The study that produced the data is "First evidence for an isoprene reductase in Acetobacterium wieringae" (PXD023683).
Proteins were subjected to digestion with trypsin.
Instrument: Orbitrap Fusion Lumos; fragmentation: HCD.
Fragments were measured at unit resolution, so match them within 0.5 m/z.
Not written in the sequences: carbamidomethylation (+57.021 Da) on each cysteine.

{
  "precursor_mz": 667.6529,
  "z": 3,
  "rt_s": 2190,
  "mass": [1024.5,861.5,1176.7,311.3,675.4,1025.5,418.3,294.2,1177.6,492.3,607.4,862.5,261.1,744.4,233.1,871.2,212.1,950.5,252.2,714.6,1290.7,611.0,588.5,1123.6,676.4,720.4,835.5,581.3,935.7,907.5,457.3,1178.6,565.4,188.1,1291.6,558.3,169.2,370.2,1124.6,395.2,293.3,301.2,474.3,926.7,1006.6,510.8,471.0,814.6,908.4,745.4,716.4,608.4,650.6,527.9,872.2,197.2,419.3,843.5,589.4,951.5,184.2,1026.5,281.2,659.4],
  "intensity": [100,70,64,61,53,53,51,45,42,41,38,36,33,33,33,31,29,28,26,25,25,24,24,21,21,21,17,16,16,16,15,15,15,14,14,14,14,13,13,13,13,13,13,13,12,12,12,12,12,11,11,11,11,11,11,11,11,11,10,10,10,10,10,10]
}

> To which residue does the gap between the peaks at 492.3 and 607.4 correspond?
The residue mass of aspartate (D) is 115.0, which matches the gap of 115.1.

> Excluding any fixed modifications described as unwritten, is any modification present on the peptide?
None.

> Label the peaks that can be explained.
233.1 a2 | 261.1 b2 | 418.3 y7++ or y3-NH3 | 457.3 b4-H2O | 474.3 y4-H2O | 492.3 y4 | 581.3 y15+++ | 607.4 y5 | 608.4 y5 isotope | 714.6 y12++ | 720.4 y6 | 814.6 y14++ | 835.5 y7 | 871.2 y15++ | 926.7 y16-H2O++ | 935.7 y16++ | 950.5 y8 | 951.5 y8 isotope | 1176.7 y10 | 1177.6 y10 isotope | 1290.7 y11 | 1291.6 y11 isotope

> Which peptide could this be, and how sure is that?
MELTVHNPEDDLDGFIR (firm)

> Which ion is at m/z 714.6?
What appears at m/z 714.6 is y12++, namely the last 12 residues (HNPEDDLDGFIR), charge 2+.

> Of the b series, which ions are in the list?
b2.

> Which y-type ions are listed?
y4, y5, y6, y7, y8, y10, y11, y12, y14, y15 and y16.